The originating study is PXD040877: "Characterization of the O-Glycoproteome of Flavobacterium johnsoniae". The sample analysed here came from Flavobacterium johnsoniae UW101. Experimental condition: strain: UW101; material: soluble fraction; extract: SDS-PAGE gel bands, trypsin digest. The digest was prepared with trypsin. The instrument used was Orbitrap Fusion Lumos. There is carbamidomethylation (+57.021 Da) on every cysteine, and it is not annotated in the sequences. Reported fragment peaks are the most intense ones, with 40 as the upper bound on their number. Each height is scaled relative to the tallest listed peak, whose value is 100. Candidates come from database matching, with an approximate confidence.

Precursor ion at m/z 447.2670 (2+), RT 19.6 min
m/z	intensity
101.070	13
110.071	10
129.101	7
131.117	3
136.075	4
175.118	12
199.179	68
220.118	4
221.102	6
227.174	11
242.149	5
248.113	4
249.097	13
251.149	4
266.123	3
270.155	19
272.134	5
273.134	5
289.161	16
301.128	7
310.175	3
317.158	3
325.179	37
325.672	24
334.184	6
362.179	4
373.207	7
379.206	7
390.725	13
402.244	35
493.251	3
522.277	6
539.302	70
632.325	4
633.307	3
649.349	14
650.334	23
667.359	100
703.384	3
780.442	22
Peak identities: 101.070 (Imm-Q), 110.071 (Imm-H), 175.118 (y(1)), 199.179 (a(2)), 227.174 (b(2)), 242.149 (IQ internal), 251.149 (HL internal), 266.123 (QH internal), 270.155 (y(4)++), 272.134 (y(2)-NH3), 289.161 (y(2)), 325.672 (y(5)-NH3++), 334.184 (y(5)++), 379.206 (IQH internal), 390.725 (y(6)++), 402.244 (y(3)), 493.251 (QHLN internal), 522.277 (y(4)-NH3), 539.302 (y(4)), 650.334 (y(5)-NH3), 667.359 (y(5)), 780.442 (y(6))
Call: IIQHLNR [99%]
Chemical formula: C39H68N14O10
Precursor mass error: -5.4 ppm
Source protein: Two component regulator three Y domain protein (Fjoh_1559, A5FJN1)
Residues: 283-289
Protein's organism: Flavobacterium johnsoniae
Measured neutral mass: 892.519 Da
Stretches of unproven order: none